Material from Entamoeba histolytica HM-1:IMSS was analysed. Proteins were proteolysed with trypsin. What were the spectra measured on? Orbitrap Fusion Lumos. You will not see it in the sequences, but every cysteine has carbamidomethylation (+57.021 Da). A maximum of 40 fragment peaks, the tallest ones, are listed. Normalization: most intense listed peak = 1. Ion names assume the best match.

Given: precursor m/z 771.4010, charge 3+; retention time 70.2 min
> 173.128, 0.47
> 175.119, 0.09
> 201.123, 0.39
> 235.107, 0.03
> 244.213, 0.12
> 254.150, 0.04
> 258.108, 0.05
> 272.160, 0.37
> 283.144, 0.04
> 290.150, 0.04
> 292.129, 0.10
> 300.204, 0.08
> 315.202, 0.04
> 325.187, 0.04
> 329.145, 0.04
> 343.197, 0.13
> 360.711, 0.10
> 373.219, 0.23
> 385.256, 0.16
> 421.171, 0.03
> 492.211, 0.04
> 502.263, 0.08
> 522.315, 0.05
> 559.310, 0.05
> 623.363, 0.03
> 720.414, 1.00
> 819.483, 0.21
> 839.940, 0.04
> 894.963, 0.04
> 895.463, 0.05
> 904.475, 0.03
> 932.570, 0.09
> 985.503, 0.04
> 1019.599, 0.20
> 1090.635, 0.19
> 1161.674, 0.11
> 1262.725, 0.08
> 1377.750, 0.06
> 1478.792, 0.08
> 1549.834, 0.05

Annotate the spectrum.
175.119 = y1+, 385.256 = y3+, 522.315 = y4+, 623.363 = y5+, 720.414 = y6+, 360.711 = y6++, 819.483 = y7+, 932.570 = y8+, 1019.599 = y9+, 1090.635 = y10+, 1161.674 = y11+, 1262.725 = y12+, 1377.750 = y13+, 1478.792 = y14+, 1549.834 = y15+, 839.940 = y16++, 985.503 = y18++, 201.123 = b2+, 272.160 = b3+, 343.197 = b4+, 894.963 = y17-H2O++, 895.463 = y17-NH3++, 254.150 = b3-H2O+, 325.187 = b4-H2O+, 173.128 = a2+, 315.202 = a4+, 235.107 = internal-AY, 258.108 = internal-QE, 292.129 = internal-YQ, 329.145 = internal-QEA, 421.171 = internal-YQE, 492.211 = internal-AYQE

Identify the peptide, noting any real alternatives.
1) SLAAYQEATDTAASLVPTHPIR (prob. 99%)

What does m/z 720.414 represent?
Ion y6+ is the peak at m/z 720.414: the last 6 residues (PTHPIR), charge 1+.

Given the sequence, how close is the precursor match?
The theoretical value, m/z 771.4009, yields a relative error of +0.1 ppm.

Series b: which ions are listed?
b2, b3 and b4.

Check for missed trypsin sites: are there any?
No missed cleavages.